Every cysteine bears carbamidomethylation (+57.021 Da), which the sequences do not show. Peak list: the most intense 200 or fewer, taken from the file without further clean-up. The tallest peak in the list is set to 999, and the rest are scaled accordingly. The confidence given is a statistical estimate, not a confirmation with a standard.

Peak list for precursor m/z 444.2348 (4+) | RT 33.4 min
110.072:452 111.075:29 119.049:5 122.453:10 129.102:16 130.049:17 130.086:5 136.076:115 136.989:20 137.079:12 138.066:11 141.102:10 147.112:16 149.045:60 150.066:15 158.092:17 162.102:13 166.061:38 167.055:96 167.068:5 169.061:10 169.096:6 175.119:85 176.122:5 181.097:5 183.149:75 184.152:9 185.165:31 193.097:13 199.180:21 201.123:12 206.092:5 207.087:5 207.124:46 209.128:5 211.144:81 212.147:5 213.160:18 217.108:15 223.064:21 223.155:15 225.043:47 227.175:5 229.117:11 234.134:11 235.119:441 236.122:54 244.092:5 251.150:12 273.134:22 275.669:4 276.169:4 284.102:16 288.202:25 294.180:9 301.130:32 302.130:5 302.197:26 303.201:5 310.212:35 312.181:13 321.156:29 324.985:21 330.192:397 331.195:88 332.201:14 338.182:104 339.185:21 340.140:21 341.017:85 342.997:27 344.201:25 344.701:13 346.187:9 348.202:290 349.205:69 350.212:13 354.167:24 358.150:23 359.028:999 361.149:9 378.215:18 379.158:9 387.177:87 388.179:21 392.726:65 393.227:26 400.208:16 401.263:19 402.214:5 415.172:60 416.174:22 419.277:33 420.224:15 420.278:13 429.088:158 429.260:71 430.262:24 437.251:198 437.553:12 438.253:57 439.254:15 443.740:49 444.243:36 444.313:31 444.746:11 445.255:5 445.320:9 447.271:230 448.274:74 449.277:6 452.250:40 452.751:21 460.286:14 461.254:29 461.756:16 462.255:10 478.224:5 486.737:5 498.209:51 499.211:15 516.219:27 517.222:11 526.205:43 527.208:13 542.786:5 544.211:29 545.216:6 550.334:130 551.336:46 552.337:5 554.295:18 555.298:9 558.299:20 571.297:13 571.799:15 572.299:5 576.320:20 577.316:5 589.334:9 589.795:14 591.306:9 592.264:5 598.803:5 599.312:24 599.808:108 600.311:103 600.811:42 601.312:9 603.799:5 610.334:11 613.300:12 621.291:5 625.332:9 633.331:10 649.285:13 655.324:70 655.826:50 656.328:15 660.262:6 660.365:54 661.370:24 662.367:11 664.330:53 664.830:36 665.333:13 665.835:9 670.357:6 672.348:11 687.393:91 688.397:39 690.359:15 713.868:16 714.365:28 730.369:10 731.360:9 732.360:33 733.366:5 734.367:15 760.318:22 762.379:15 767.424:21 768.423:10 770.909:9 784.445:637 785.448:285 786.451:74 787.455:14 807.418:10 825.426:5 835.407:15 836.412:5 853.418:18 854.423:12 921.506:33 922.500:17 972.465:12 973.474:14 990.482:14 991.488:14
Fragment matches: imm. H = 110.072; imm. H isotope = 111.075; imm. Y = 136.076; imm. Y isotope = 137.079; y1-NH3 = 158.092; y1 = 175.119; y1 isotope = 176.122; int PL-CO = 183.149; int PL-CO isotope = 184.152; int LV-CO = 185.165; int VE-CO = 201.123; a2 = 207.124; int PL = 211.144; int PL isotope = 212.147; int LV = 213.160; b2-H2O = 217.108; int HI-CO = 223.155; int VE = 229.117; b2 = 235.119; b2 isotope = 236.122; int EGG = 244.092; int HI = 251.150; int YH-CO = 273.134; y4^2+ = 275.669; int YH = 301.130; int YH isotope = 302.130; int PLV = 310.212; y2-NH3 = 321.156; b3-H2O = 330.192; b3-H2O isotope = 331.195; b3-H2O 2nd isotope = 332.201; y2 = 338.182; y2 isotope = 339.185; y5^2+ = 344.201; y5^2+ isotope = 344.701; b3 = 348.202; b3 isotope = 349.205; int GYH = 358.150; y6^2+ = 392.726; y6^2+ isotope = 393.227; y10^3+ = 400.208; int GGYH = 415.172; int GGYH isotope = 416.174; a4 = 419.277; y3-NH3 = 420.224; a4 isotope = 420.278; b4-H2O = 429.260; b4-H2O isotope = 430.262; y3 = 437.251; y3 isotope = 438.253; int PLVE = 439.254; b4 = 447.271; b4 isotope = 448.274; b4 2nd isotope = 449.277; y7^2+ = 461.254; y7^2+ isotope = 461.756; y7^2+ 2nd isotope = 462.255; b9-H2O^2+ = 486.737; y8^2+ = 542.786; y4 = 550.334; y4 isotope = 551.336; y4 2nd isotope = 552.337; b5-H2O = 558.299; y9^2+ = 571.297; y9^2+ isotope = 571.799; y9^2+ 2nd isotope = 572.299; y10^2+ = 599.808; y10^2+ isotope = 600.311; y10^2+ 2nd isotope = 600.811; y10^2+ 3rd isotope = 601.312; b11-H2O^2+ = 603.799; int PHIVY = 610.334; b6 = 633.331; y11-H2O^2+ = 655.324; y11-H2O^2+ isotope = 655.826; y11-H2O^2+ 2nd isotope = 656.328; y11^2+ = 664.330; y11^2+ isotope = 664.830; y11^2+ 2nd isotope = 665.333; y11^2+ 3rd isotope = 665.835; b7-H2O = 672.348; y5 = 687.393; y5 isotope = 688.397; b7 = 690.359; y12^2+ = 713.868; y6-NH3 = 767.424; y6-NH3 isotope = 768.423; y6 = 784.445; y6 isotope = 785.448; y6 2nd isotope = 786.451; y6 3rd isotope = 787.455; a8 = 825.426; b8-H2O = 835.407; b8-H2O isotope = 836.412; b8 = 853.418; b8 isotope = 854.423; y7 = 921.506; b9-H2O = 972.465; b9-H2O isotope = 973.474; b9 = 990.482; b9 isotope = 991.488
Peptide call: HPLVEGGYHPHIVYR (prob. 99%)
Modified residues: none
Formula: C83H120N24O20
Calculated monoisotopic mass: 1772.9111 Da
Error: -0.6 ppm
Intensity explained: 66%
Bonds covered: 13 of 14
Protein: A disintegrin and metalloproteinase with thrombospondin motifs 12 (ADAMTS12, P58397)
Protein's organism: Homo sapiens
Neutral mass: 1772.910 Da
Stretches of unproven order: H1-P2

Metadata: The biological source of the sample is Homo sapiens. The protein sample was treated with trypsin for digestion. Peptides were fragmented with HCD.